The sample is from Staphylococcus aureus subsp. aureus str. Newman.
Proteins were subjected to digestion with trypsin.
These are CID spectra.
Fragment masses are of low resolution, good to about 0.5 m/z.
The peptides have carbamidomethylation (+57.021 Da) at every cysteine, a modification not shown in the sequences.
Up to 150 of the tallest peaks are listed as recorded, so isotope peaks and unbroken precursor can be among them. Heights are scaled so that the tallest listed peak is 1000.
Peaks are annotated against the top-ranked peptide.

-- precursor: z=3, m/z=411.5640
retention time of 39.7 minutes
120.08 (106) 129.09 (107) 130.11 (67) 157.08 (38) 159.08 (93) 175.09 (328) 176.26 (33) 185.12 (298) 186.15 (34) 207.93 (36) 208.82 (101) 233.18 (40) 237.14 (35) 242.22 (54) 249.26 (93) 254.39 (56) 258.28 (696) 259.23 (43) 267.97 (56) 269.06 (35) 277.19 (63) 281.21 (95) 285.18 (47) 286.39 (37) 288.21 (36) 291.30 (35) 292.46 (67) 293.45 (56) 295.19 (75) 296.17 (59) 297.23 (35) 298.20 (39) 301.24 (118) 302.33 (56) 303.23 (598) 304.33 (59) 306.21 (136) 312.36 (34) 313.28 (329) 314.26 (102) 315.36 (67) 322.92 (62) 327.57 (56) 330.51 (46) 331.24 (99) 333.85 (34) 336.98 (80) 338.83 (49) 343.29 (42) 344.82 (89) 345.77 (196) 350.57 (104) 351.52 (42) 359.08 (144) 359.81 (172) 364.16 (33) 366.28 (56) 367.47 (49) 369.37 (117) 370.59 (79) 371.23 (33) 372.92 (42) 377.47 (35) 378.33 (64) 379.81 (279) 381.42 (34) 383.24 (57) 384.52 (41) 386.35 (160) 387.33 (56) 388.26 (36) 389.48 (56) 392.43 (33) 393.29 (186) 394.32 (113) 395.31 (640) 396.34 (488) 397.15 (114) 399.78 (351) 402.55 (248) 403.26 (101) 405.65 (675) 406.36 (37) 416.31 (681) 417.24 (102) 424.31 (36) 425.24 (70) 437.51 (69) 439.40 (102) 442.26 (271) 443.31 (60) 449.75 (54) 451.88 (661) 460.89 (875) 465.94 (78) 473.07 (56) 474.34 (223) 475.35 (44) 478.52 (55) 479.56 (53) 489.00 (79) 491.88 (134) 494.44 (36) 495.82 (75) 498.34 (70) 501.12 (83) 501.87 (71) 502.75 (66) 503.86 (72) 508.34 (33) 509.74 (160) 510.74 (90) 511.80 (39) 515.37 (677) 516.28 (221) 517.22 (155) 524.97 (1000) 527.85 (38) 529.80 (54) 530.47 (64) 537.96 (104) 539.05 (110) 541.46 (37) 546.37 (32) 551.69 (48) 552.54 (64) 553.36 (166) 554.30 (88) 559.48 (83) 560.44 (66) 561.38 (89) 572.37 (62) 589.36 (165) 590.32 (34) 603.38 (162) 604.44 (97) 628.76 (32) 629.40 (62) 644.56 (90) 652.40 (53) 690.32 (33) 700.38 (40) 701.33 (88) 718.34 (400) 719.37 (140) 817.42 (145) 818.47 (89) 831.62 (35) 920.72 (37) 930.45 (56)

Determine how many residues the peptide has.
The peptide has 10 residues.

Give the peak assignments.
175.09 y1; 331.24 y2; 515.37 y4; 258.28 y4^2; 644.56 y5; 303.23 b2; 589.36 b5; 718.34 b6; 359.81 b6^2; 416.31 b7^2; 451.88 b8^2; 313.28 y2-H2O; 405.65 precursor-H2O^3; 516.28 y4 13C; 590.32 b5 13C; 719.37 b6 13C

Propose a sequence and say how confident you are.
(+42.01)-M(+15.99)LGKTEIARR (confidence 98%)

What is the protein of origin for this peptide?
ATP-dependent endopeptidase hsl ATP-binding subunit (hslU_2, A0A380DS24), residues 1 to 10.